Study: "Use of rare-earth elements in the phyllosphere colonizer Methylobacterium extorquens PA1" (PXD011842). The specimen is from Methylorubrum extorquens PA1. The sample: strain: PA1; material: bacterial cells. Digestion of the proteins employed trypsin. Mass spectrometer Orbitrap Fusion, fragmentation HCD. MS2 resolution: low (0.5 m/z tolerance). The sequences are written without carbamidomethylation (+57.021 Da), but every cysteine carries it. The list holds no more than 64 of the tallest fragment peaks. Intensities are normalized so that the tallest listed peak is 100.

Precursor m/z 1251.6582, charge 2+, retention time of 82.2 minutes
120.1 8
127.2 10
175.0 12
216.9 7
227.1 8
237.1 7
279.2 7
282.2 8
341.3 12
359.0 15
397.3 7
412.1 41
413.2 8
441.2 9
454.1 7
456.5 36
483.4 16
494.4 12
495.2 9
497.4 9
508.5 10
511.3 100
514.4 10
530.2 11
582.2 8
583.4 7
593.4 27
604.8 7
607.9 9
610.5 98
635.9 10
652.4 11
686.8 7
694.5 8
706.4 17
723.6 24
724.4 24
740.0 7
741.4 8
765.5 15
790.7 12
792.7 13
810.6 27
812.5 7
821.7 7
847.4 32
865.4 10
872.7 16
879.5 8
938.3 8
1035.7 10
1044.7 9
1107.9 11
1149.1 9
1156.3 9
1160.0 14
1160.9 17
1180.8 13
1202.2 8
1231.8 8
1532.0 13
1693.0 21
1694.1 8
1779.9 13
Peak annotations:
175.0,y(1)
456.5,y(4)
812.5,y(8)
1180.8,y(12)
1693.0,y(17)
847.4,y(17)++
1779.9,y(18)
341.3,b(3)
412.1,b(4)
511.3,b(5)
610.5,b(6)
723.6,b(7)
810.6,b(8)
938.3,y(19)-H2O++
494.4,b(5)-NH3
593.4,b(6)-NH3
706.4,b(7)-NH3
792.7,b(8)-H2O
1044.7,b(11)-NH3
483.4,a(5)
879.5,a(9)
413.2,b(4) isotope
1694.1,y(17) isotope
Matches:
1. NPEAVVISPGPCTPAEAGVSLPAIR, probability 90%
Precursor mass error: +2.8 ppm; Share of listed intensity explained: 58%; Bond coverage: 10 of 24